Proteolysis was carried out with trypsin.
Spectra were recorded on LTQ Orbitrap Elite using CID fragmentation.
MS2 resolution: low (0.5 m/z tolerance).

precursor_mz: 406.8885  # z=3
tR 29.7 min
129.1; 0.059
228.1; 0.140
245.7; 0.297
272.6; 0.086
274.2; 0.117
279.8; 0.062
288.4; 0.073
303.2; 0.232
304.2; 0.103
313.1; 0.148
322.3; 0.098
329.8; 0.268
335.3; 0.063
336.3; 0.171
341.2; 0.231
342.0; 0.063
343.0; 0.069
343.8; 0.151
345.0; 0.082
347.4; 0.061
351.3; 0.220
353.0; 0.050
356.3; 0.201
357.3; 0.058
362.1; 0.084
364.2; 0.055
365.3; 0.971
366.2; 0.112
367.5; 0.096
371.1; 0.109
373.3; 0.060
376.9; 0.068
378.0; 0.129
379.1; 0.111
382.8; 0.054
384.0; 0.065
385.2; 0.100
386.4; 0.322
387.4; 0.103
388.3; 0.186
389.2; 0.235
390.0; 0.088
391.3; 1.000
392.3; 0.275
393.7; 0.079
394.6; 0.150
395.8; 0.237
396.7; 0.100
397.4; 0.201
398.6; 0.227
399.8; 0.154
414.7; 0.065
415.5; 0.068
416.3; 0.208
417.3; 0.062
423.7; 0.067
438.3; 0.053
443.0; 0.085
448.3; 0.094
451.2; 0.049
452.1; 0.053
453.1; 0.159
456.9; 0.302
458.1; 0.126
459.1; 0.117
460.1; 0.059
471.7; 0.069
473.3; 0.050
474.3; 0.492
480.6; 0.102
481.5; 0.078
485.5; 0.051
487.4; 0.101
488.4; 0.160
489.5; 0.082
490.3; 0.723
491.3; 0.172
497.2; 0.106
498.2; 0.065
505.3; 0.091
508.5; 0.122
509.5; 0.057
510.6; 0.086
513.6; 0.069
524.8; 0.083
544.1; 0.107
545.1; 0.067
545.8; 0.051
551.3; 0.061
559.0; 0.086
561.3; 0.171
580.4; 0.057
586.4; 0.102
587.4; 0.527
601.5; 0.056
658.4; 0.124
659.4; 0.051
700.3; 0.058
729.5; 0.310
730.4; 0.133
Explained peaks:
329.8,b5²⁺
365.3,b6²⁺
391.3,y3
392.3,y3 iso1
480.6,y8²⁺
488.4,b4
490.3,y4
491.3,y4 iso1
545.8,y9²⁺
561.3,y5
658.4,b5
659.4,b5 iso1
729.5,b6
730.4,b6 iso1
Assignment: KMLDK(+42.01)AVSER
Estimated confidence: 98%
Modified residues: acetylation on K5
Elemental formula: C51H91N15O17S
Protein match: Histone acetyltransferase p300 (EP300, Q09472)
Residues: 1469-1478
Observed mass: 1217.644 Da
Residues whose order the peaks leave open: L3-D4, S8-R10